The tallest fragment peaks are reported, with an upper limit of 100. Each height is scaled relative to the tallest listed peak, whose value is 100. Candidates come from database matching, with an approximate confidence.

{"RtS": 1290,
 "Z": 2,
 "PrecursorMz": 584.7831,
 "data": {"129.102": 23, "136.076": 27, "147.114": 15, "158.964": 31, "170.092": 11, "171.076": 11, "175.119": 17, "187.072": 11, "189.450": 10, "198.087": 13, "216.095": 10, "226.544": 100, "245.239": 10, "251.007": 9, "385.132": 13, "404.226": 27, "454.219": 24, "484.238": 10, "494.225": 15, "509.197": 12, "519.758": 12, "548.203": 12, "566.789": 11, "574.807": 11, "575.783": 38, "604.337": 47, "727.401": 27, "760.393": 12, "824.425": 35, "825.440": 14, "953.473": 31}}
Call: QSEGYSIQTR (prob. 0.99)
Theoretical neutral mass: 1167.5520 Da
Precursor mass error: -0.3 ppm
Intensity explained: 43%
Measured neutral mass: 1167.552 Da
Residues whose order the peaks leave open: Q1-S2, G4-Y5, S6-I7, Q8-T9
Ion assignments: 136.076 imm(Y); 175.119 y1+; 187.072 int. EG; 198.087 b2-H2O+; 216.095 b2+; 385.132 b4-NH3+; 404.226 y3+; 548.203 b5-NH3+; 575.783 prec-H2O++; 604.337 y5+; 824.425 y7+; 953.473 y8+

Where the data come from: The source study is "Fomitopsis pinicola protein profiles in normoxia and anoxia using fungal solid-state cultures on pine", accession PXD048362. Organism(s): Fomitopsis pinicola. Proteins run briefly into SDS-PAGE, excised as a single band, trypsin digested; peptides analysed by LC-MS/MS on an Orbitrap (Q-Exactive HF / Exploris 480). Protease: trypsin. Recorded on Orbitrap Exploris 480.